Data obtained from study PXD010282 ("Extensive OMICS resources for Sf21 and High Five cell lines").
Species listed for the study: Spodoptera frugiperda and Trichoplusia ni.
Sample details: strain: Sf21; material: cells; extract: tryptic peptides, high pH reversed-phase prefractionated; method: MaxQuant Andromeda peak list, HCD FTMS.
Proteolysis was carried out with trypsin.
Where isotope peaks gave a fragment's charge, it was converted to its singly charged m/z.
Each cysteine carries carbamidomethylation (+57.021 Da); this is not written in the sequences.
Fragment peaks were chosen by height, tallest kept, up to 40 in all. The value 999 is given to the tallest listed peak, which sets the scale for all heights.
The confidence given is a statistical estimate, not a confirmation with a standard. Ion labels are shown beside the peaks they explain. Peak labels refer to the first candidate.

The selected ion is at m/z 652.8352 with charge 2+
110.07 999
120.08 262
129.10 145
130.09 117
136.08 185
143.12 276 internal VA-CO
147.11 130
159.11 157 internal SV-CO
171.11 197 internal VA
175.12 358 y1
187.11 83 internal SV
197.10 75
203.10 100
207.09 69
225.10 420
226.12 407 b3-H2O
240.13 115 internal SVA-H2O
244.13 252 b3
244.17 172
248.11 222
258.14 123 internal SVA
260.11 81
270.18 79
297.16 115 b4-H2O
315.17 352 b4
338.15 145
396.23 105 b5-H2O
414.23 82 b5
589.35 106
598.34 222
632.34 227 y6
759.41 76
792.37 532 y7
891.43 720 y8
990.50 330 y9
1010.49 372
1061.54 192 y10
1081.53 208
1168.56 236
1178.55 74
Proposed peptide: GSVAVVCGSLAER
Confidence in the match: high
Modifications: only the fixed ones
Calculated mass: 1303.6554 Da
Precursor mass error: +0.3 ppm
Bond coverage: 6 of 12
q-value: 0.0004
Neutral mass: 1303.656 Da
Order not fixed by the main ion series: G1-V3, G8-E12